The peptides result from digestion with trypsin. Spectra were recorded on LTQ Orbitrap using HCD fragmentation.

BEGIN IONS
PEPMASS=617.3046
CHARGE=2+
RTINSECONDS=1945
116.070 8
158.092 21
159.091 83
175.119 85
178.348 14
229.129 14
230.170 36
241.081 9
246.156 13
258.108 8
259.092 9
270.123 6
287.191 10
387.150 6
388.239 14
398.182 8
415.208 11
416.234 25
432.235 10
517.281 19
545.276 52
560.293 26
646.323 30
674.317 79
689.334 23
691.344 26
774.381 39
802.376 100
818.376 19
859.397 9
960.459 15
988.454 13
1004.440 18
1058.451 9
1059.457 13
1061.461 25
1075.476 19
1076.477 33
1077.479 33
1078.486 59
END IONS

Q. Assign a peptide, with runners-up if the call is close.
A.
#1 [+229.1629]-GEEEQWAR, probability 99%

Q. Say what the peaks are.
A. 158.092 -> y1-NH3, 159.091 -> W immonium, 175.119 -> y1, 229.129 -> y2-NH3, 230.170 -> cleaved tag, 241.081 -> int EE-H2O, 246.156 -> y2, 258.108 -> int EQ, 259.092 -> int EE, 287.191 -> b1, 387.150 -> int EEQ, 388.239 -> a2, 415.208 -> y3-NH3, 416.234 -> b2, 432.235 -> y3, 517.281 -> a3, 545.276 -> b3, 560.293 -> y4, 646.323 -> a4, 674.317 -> b4, 689.334 -> y5, 774.381 -> a5, 802.376 -> b5, 818.376 -> y6, 960.459 -> a6, 988.454 -> b6